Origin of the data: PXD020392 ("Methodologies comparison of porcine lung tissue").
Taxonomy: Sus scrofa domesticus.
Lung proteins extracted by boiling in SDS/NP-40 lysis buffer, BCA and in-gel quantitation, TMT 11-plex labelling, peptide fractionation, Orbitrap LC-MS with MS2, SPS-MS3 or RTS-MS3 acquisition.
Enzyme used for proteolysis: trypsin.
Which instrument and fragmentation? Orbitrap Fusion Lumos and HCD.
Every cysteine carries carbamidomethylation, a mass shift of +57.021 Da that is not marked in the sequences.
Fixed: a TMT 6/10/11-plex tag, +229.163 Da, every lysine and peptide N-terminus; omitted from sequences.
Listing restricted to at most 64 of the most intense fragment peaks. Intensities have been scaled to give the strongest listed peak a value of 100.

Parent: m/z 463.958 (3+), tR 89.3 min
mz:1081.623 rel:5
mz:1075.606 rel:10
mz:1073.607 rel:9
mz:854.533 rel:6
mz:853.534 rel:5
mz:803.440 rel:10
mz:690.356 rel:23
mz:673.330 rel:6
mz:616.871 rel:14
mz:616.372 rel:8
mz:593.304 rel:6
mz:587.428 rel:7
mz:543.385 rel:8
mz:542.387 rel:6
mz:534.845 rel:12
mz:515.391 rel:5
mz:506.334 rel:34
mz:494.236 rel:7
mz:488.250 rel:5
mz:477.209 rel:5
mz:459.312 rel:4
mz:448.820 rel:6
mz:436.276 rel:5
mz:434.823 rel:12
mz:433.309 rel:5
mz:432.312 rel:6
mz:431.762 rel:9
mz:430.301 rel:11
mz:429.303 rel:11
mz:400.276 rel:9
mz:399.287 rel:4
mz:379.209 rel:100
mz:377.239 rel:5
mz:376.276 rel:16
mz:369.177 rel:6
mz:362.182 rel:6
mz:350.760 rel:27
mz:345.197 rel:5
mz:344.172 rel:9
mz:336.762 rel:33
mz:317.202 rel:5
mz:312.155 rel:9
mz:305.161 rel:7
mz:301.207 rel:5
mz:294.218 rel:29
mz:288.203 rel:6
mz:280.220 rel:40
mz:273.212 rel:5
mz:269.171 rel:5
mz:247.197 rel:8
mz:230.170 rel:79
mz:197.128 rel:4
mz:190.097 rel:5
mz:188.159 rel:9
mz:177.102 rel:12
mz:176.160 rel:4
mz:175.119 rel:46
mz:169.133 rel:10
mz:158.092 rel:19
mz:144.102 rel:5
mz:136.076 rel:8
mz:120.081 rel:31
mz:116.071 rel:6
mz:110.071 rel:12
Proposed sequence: KLPVN(+0.98)GFR (confidence 99%)
Modifications: deamidation on N5
Monoisotopic mass: 1388.8546 Da
Share of listed intensity explained: 58%
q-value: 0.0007
Assignments: 175.119 is y1; 379.209 is y3; 494.236 is y4; 593.304 is y5; 690.356 is y6; 803.440 is y7; 587.428 is b1; 294.218 is b1^2; 350.760 is b2^2; 399.287 is b3^2; 448.820 is b4^2; 506.334 is b5^2; 534.845 is b6^2; 158.092 is y1-NH3; 305.161 is y2-NH3; 362.182 is y3-NH3; 477.209 is y4-NH3; 673.330 is y6-NH3; 169.133 is int. PV-CO; 197.128 is int. PV; 312.155 is int. PVN(+0.98); 369.177 is int. PVN(+0.98)G; 120.081 is imm(F); 230.170 is intact tag